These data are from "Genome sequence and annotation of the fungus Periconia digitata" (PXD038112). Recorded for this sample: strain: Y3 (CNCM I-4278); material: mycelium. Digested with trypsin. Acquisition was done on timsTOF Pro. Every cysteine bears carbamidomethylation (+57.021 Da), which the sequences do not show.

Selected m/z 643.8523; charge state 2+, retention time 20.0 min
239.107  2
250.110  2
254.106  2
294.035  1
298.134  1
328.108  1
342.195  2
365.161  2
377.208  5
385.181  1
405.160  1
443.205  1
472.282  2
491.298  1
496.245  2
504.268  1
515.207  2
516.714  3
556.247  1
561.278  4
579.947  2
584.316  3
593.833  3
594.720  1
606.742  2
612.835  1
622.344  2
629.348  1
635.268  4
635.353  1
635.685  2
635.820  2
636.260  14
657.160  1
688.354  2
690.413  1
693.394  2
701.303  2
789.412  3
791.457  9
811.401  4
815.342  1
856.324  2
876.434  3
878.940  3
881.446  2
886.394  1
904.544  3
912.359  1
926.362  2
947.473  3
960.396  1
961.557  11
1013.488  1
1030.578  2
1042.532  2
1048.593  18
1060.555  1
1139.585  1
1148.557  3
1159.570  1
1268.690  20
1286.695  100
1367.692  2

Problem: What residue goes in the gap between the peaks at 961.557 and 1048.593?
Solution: The step is 87.036; serine (S) has residue mass 87.032 and matches it.

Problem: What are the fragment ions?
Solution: prec 1286.695, y10 1048.593, y9 961.557, y7 791.457, y3 377.208, y8 904.544, y11-H2O²⁺ 584.316, b5 496.245, y10-H2O 1030.578, b4-H2O 365.161, y4-H2O 472.282, y6 690.413, prec-NH3²⁺ 635.353

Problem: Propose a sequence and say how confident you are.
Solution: THSGLTSLITTR
Match confidence: almost certain
Runners-up: -

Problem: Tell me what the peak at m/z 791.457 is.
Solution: m/z: 791.457 | Ion: y7 | Description: the last 7 residues (TSLITTR), charge 1+

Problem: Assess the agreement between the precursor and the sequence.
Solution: Calculation gives m/z 643.8568, hence an error of -7.0 ppm.

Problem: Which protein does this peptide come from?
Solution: Ferric oxidoreductase domain-containing protein (PDIGIT_LOCUS15664, A0A9W4XZG1), residues 545 to 556.

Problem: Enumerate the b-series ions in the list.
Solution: b5.